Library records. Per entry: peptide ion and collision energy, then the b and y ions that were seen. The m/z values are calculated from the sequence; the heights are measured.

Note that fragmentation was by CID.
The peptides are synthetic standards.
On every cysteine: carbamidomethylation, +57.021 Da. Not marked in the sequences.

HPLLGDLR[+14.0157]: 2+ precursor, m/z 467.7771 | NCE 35
189.135,1 "y1+"
235.119,27 "b2+"
302.219,100 "y2+"
348.203,1 "b3+"
399.248,44 "y7++"
461.287,2 "b4+"
474.267,2 "y4+"
587.351,6 "y5+"
633.336,54 "b6+"
700.435,28 "y6+"
797.488,13 "y7+"

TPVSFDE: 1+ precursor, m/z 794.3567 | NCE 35
263.087,15 "y2+"
298.176,28 "b3+"
385.208,23 "b4+"
410.156,7 "y3+"
497.188,22 "y4+"
532.277,20 "b5+"
596.256,4 "y5+"
647.304,100 "b6+"
693.309,19 "y6+"

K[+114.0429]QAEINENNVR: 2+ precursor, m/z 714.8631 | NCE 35
274.187,6 "y2+"
371.204,23 "b2+"
373.183,4 "y6++"
388.230,6 "y3+"
442.241,27 "b3+"
464.230,1 "b7++"
494.246,1 "y8++"
502.273,28 "y4+"
521.252,2 "b8++"
529.765,3 "y9++"
571.283,31 "b4+"
578.273,3 "b9++"
593.794,3 "y10++"
627.807,4 "b10++"
631.316,19 "y5+"
684.367,48 "b5+"
745.359,68 "y6+"
798.410,9 "b6+"
858.443,46 "y7+"
927.453,11 "b7+"
987.485,39 "y8+"
1041.496,8 "b8+"
1058.522,100 "y9+"
1155.539,3 "b9+"
1186.581,7 "y10+"
1254.607,7 "b10+"

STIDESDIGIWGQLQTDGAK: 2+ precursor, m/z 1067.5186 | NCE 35
390.198,3 "y4+"
417.198,3 "b4+"
491.246,8 "y5+"
546.241,3 "b5+"
552.278,2 "y10++"
608.820,1 "y11++"
619.305,11 "y6+"
633.273,2 "b6+"
693.872,5 "y13++"
732.389,18 "y7+"
748.300,10 "b7+"
751.386,2 "y14++"
794.902,6 "y15++"
859.423,4 "y16++"
860.447,11 "y8+"
861.384,22 "b8+"
916.937,4 "y17++"
917.469,76 "y9+"
918.405,33 "b9+"
973.479,6 "y18++"
1024.003,8 "y19++"
1031.489,33 "b10+"
1103.548,100 "y10+"
1216.632,18 "y11+"
1217.568,25 "b11+"
1273.654,100 "y12+"
1274.590,38 "b12+"
1386.738,18 "y13+"
1402.649,7 "b13+"
1501.765,6 "y14+"
1515.733,8 "b14+"
1588.797,9 "y15+"
1643.791,9 "b15+"
1717.839,2 "y16+"
1744.839,4 "b16+"
1832.866,1 "y17+"
1859.866,4 "b17+"
1987.924,4 "b19+"

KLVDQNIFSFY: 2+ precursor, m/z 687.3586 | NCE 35
242.186,2 "b2+"
329.150,57 "y2+"
341.255,21 "b3+"
406.237,1 "b7++"
416.182,26 "y3+"
456.282,15 "b4+"
479.771,2 "b8++"
523.287,14 "b9++"
563.250,63 "y4+"
584.340,30 "b5+"
596.822,20 "b10++"
676.334,9 "y5+"
698.383,11 "b6+"
790.377,12 "y6+"
811.467,100 "b7+"
918.436,10 "y7+"
958.536,79 "b8+"
1033.463,22 "y8+"
1045.568,79 "b9+"
1132.531,4 "y9+"
1192.636,28 "b10+"

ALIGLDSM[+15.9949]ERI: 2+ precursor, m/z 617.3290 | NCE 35
185.128,3 "b2+"
288.203,3 "y2+"
298.213,6 "b3+"
355.234,11 "b4+"
383.674,1 "y6++"
417.246,9 "y3+"
440.216,9 "y7++"
468.318,18 "b5+"
525.268,100 "y9++"
551.782,52 "b10++"
564.281,6 "y4+"
581.810,4 "y10++"
583.345,8 "b6+"
651.313,15 "y5+"
670.377,2 "b7+"
766.340,40 "y6+"
817.412,5 "b8+"
879.424,12 "y7+"
936.445,53 "y8+"
946.455,3 "b9+"
1049.530,8 "y9+"
1102.556,4 "b10+"

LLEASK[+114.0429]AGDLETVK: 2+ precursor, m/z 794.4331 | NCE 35
227.175,3 "b2+"
246.181,2 "y2+"
347.229,13 "y3+"
356.218,11 "b3+"
427.255,10 "b4+"
476.271,11 "y4+"
514.287,6 "b5+"
537.793,6 "y9++"
556.801,2 "b10++"
581.309,14 "y10++"
589.356,35 "y5+"
616.828,19 "y11++"
621.322,1 "b11++"
671.846,1 "b12++"
681.349,42 "y12++"
704.383,16 "y6+"
721.380,4 "b13++"
737.891,43 "y13++"
756.425,31 "b6+"
761.404,97 "y7+"
827.462,28 "b7+"
832.441,100 "y8+"
884.484,6 "b8+"
999.511,17 "b9+"
1074.579,31 "y9+"
1112.595,8 "b10+"
1161.611,41 "y10+"
1232.648,30 "y11+"
1241.637,11 "b11+"
1342.685,5 "b12+"
1361.691,11 "y12+"
1441.753,14 "b13+"

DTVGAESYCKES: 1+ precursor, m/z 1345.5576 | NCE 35
523.218,10 "y4+"
573.251,2 "b6+"
660.284,3 "b7+"
686.281,8 "y5+"
773.313,23 "y6+"
823.347,6 "b8+"
902.356,8 "y7+"
973.393,5 "y8+"
983.378,10 "b9+"
1030.415,30 "y9+"
1111.472,10 "b10+"
1129.483,13 "y10+"
1230.531,55 "y11+"
1240.515,100 "b11+"

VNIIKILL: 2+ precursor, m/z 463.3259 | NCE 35
132.102,3 "y1+"
214.119,75 "b2+"
245.186,11 "y2+"
327.203,49 "b3+"
341.237,4 "b6++"
356.770,8 "y6++"
358.270,4 "y3+"
397.779,22 "b7++"
413.792,4 "y7++"
440.287,29 "b4+"
486.365,31 "y4+"
568.382,2 "b5+"
599.449,100 "y5+"
681.466,16 "b6+"
712.533,94 "y6+"
794.550,38 "b7+"
826.576,9 "y7+"

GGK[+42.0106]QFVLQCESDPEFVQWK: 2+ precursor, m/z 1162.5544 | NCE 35
333.192,3 "y2+"
413.214,3 "b4+"
461.251,14 "y3+"
560.283,16 "b5+"
659.351,16 "b6+"
707.388,21 "y5+"
744.843,3 "b13++"
772.435,19 "b7+"
836.430,2 "y6+"
882.917,4 "y14++"
900.494,15 "b8+"
932.433,2 "b16++"
933.483,100 "y7+"
956.451,3 "y15++"
996.462,1 "b17++"
1020.480,10 "y16++"
1048.510,19 "y8+"
1060.524,9 "b9+"
1089.502,11 "b18++"
1105.533,12 "y17++"
1134.044,1 "y18++"
1135.542,26 "y9+"
1189.567,8 "b10+"
1264.584,16 "y10+"
1276.599,11 "b11+"
1391.626,54 "b12+"
1424.615,41 "y11+"
1552.674,25 "y12+"
1617.721,8 "b14+"
1665.758,40 "y13+"
1764.790,20 "b15+"
1863.858,21 "b16+"
1911.895,6 "y15+"
1991.917,10 "b17+"

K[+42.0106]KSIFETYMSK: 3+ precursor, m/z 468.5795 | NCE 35
147.113,5 "y1+"
183.096,2 "y3++"
234.145,15 "y2+"
250.166,2 "b4++"
264.628,8 "y4++"
299.208,4 "b2+"
315.152,29 "y5++"
323.700,38 "b5++"
365.185,49 "y3+"
379.673,17 "y6++"
386.240,1 "b3+"
388.221,68 "b6++"
438.745,37 "b7++"
453.207,29 "y7++"
499.324,31 "b4+"
520.277,9 "b8++"
528.249,52 "y4+"
553.265,1 "y9++"
585.797,4 "b9++"
617.313,3 "y10++"
629.296,100 "y5+"
646.392,27 "b5+"
758.339,51 "y6+"
775.435,16 "b6+"
876.483,4 "b7+"
905.407,3 "y7+"

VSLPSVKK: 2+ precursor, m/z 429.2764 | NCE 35
147.113,4 "y1+"
187.108,12 "b2+"
275.208,1 "y2+"
279.684,3 "y5++"
300.192,2 "b3+"
336.226,26 "y6++"
379.742,18 "y7++"
397.245,1 "b4+"
461.308,3 "y4+"
558.361,100 "y5+"
583.345,2 "b6+"
671.445,32 "y6+"
711.440,3 "b7+"
758.477,16 "y7+"